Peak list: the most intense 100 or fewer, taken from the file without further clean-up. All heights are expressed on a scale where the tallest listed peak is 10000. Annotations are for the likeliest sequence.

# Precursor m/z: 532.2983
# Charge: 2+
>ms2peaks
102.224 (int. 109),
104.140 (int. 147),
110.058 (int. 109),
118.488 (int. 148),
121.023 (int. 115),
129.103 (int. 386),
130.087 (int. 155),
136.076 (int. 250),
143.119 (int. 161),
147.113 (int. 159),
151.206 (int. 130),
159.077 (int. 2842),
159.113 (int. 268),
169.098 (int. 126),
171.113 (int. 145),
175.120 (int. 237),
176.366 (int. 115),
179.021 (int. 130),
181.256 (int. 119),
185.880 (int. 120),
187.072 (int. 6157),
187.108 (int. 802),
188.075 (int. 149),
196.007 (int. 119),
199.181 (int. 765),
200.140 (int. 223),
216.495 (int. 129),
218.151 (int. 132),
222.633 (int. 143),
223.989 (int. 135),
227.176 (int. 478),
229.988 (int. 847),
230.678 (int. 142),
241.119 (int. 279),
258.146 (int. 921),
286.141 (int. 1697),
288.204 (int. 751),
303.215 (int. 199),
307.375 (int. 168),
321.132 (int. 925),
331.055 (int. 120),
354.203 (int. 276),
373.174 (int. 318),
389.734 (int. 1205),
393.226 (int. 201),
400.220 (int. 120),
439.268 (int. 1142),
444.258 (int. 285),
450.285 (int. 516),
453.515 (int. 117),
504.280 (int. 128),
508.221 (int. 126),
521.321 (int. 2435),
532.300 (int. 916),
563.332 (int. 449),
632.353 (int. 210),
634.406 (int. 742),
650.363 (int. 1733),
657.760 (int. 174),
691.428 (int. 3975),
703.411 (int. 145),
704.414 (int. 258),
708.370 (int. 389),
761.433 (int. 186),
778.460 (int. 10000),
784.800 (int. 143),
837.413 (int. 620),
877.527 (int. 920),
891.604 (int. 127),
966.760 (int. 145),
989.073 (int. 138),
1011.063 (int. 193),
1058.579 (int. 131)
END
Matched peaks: y1 = 147.113, y2 = 303.215, y3 = 450.285, y4 = 521.321, y5 = 634.406, y6 = 691.428, y7 = 778.460, y7²⁺ = 389.734, y8 = 877.527, y8²⁺ = 439.268, b2 = 187.072, b3 = 286.141, b4 = 373.174, y1-H2O = 129.103, y1-NH3 = 130.087, y7-NH3 = 761.433, a2 = 159.077, a3 = 258.146, p²⁺ = 532.300, int AV-CO = 143.119, int VS-CO = 159.113, int VS-H2O = 169.098, int AV = 171.113, int VS = 187.108, b2 13C = 188.075
Proposed peptide: DAVSGLAFRK
Confidence: 99%
Modified residues: none; Formula: C47H78N14O14; Calculated monoisotopic mass: 1062.5822 Da; Explained intensity: 73%; Bond coverage: 8 of 9; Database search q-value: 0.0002; Organism: Mus musculus; Order not shown by the fragments: D1-A2

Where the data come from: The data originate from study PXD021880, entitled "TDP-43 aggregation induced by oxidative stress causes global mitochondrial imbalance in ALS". The sample analysed here came from Mus musculus. The peptides come from proteins digested with trypsin. MS instrument: Q Exactive HF. Fragments with a clear isotope pattern were recalculated as singly charged ions.